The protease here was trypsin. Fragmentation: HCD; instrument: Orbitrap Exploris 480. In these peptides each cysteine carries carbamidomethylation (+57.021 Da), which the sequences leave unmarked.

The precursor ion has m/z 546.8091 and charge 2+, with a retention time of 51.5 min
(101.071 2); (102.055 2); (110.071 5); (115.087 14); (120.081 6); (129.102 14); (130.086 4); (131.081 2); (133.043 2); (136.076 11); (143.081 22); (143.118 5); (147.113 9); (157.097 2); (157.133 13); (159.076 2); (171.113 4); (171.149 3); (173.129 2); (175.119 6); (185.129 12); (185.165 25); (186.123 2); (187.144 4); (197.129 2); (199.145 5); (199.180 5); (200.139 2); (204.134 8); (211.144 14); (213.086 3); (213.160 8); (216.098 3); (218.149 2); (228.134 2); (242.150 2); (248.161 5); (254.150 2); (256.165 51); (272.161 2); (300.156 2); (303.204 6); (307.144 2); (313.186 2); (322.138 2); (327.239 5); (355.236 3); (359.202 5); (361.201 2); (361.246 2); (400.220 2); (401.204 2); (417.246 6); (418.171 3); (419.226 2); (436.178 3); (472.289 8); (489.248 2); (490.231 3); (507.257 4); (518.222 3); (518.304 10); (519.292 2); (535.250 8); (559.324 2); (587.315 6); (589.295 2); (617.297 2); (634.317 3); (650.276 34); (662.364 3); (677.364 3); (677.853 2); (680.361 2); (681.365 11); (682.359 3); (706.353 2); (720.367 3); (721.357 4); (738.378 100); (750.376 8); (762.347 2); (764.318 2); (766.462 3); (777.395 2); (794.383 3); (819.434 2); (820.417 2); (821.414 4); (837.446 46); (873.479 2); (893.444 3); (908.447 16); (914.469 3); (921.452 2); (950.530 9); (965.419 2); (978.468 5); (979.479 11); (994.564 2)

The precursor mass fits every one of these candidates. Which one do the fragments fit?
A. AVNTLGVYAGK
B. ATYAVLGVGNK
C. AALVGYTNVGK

C, AALVGYTNVGK. Matches among the b and y ions: 3 for A, 2 for B and 11 for C.

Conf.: 0.90
Fragment assignments: a2 = 115.09; y1-H2O = 129.10; y1-NH3 = 130.09; imm. Y = 136.08; b2 = 143.08; y1 = 147.11; internal VG = 157.10; internal LV-CO = 185.17; y2-H2O = 186.12; y2 = 204.13; internal LV = 213.16; internal TN = 216.10; b3 = 256.17; y3 = 303.20; internal GYT = 322.14; a4 = 327.24; b4 = 355.24; y4-NH3 = 400.22; y4 = 417.25; y8²⁺ = 419.23; y7-H2O = 720.37; y7-NH3 = 721.36; y7 = 738.38; y8-H2O = 819.43; y8-NH3 = 820.42; y8 = 837.45; y9 = 950.53
Further peaks fit a co-eluting peptide: IASAYDIPSR, charge 2, m/z 546.79; its peaks: y1 = 175.12; b2 = 185.13; b3 = 272.16; y3 = 359.20; y4 = 472.29; y5 = 587.32; y6 = 750.38; y7 = 821.41; y8 = 908.45; y9 = 979.48